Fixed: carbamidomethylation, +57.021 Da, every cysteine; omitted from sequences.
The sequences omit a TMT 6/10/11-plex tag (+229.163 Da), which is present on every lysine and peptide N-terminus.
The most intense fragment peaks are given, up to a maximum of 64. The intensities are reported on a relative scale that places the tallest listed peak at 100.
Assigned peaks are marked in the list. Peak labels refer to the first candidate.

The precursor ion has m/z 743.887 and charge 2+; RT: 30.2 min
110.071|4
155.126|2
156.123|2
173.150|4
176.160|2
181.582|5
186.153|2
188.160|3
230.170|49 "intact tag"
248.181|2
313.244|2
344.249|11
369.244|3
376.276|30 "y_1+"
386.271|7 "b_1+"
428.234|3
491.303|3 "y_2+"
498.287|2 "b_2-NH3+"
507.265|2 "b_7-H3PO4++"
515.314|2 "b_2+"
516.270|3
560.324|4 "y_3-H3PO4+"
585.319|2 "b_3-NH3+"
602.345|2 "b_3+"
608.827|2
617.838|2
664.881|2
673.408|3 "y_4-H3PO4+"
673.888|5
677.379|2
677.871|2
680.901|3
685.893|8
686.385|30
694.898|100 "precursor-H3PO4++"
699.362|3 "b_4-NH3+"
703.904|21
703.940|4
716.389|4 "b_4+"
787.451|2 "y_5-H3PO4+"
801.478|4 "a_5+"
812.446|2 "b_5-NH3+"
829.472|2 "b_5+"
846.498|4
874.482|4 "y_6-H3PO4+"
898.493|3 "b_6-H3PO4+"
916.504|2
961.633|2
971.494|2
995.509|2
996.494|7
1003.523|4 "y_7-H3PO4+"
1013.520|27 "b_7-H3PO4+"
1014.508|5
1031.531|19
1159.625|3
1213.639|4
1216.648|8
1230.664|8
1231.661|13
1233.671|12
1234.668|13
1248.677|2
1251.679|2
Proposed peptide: RESNLS(+79.97)DK
Posterior probability: 99%
Monoisotopic mass: 1485.7594 Da
Matched intensity: 53%
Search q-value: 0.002
From protein: Uncharacterized protein (PF3D7_1356100, Q8IDE1)
Location: 230-237
Stretches of unproven order: none

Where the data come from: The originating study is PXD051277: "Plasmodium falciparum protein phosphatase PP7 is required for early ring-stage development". The sample analysed here came from Plasmodium falciparum 3D7. Experimental condition: strain: 3D7 DiCre PP7-HA:loxP; material: schizonts (saponin-lysed parasite pellet); medium: RPMI 1640 with Albumax II in human erythrocytes; extract: SMOAC phosphopeptide enrichment, basic reversed-phase fractionation; tmt channels: vehicle (DMSO) vs rapamycin-induced PP7 disruption, 5 each; fraction: fraction 4. Proteolytic enzyme: trypsin. Measured on Orbitrap Eclipse (HCD).